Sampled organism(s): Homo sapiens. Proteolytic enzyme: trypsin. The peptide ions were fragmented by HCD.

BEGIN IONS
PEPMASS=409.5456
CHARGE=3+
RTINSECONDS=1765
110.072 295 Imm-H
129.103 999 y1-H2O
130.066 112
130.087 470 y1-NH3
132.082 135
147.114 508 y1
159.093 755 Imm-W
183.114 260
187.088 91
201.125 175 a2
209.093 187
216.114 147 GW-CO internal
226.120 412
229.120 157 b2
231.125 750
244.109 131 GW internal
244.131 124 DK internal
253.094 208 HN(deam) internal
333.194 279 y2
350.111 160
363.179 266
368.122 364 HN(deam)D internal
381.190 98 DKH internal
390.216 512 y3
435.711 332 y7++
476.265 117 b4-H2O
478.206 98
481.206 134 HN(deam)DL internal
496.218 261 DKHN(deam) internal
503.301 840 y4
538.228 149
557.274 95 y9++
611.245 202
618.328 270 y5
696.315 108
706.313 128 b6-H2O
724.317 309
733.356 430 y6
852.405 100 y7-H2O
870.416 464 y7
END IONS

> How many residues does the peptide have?
Residues: 10.

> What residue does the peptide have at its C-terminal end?
That is lysine (K).

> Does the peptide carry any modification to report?
Yes, report deamidation on N5.

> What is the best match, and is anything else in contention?
* LDKHN(deam)DLGWK: 99%

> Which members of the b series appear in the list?
b2.